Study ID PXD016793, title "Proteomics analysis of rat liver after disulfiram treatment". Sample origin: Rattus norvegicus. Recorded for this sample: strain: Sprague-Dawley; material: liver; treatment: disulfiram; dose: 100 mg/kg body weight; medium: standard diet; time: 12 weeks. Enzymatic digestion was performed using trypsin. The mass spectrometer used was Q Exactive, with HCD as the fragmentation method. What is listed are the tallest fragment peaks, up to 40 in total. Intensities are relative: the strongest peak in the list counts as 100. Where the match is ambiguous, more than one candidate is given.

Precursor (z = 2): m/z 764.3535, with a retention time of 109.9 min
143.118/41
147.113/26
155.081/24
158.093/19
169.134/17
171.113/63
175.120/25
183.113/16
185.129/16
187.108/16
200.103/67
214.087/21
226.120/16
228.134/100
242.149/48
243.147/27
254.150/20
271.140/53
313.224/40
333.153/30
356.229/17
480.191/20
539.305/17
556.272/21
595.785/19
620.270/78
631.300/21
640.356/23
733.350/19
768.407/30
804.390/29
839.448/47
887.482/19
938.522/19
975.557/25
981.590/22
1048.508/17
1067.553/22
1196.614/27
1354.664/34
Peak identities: 147.113 [y1+ +K], 620.270 [y5+], 733.350 [y6+ +L], 804.390 [y7+ +A], 1048.508 [y9+ +MI], 333.153 [b3+ +NAF], 480.191 [b4+ +M[+15.9949]], 556.272 [y5-CH4SO+], 158.093 [a2+]
Top candidate: NAFM[+15.9949]MIALPNM[+15.9949]DK (confidence 99%)
Molecular formula: C65H106N16O20S3
Calculated mass: 1526.6931 Da
Error: -0.5 ppm
Bond coverage: 6 of 12
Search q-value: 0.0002
Organism: Rattus norvegicus
Residues whose order the peaks leave open: N1-F3, M5-I6, P9-D12